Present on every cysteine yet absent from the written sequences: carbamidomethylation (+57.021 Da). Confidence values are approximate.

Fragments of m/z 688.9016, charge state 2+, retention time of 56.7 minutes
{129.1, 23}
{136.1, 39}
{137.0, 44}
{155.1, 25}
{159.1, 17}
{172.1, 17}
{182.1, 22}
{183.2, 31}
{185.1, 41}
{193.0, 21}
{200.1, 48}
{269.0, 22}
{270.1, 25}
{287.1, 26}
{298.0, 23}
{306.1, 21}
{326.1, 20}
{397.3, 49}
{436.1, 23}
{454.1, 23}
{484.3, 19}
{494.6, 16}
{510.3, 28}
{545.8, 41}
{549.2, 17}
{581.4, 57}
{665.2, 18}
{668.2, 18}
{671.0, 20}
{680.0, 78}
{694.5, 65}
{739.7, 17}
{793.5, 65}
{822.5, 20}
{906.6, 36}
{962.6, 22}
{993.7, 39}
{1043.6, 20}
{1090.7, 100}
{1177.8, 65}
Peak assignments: 155.1 (y1), 172.1 (a2), 182.1 (b2-H2O), 183.2 (b2-NH3), 200.1 (b2), 269.0 (b3-H2O or y2), 270.1 (b3-NH3), 287.1 (b3), 326.1 (y3), 397.3 (y4), 454.1 (y9²⁺ or b5-NH3), 510.3 (y5), 545.8 (y11²⁺), 581.4 (y6), 680.0 (prec-H2O²⁺), 694.5 (y7), 793.5 (y8), 906.6 (y9), 962.6 (b10-H2O), 993.7 (y10), 1090.7 (y11), 1177.8 (y12)
Assignment: QASPSIVIALAGNK(+8.01)
Estimated confidence: very strong
Also possible: none
Modifications: a heavy SILAC label on K14
Formula: C54[13C]6H105N15[15N]2O19
Calculated mass: 1375.7915 Da
Bonds covered: 11 of 13
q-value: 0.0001
Source protein: Ras-related protein Rab-5B (RAB5B, P61020)
Residues: 121-134
Species: Homo sapiens
Order not fixed by the main ion series: Q1-A2, G12-N13

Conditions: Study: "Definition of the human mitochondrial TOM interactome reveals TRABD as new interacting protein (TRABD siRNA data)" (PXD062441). Source organism: Homo sapiens. Recorded for this sample: strain: HEK293 Flp-In T-REx; material: whole cell lysate; medium: SILAC DMEM high glucose with 10% dialyzed FBS; time: 72 h after siRNA transfection; silac mix: TRABD siRNA versus non-targeting siRNA. The digest was prepared with trypsin. Measured on Orbitrap Ascend (HCD). Fragments were measured at unit resolution, so match them within 0.5 m/z.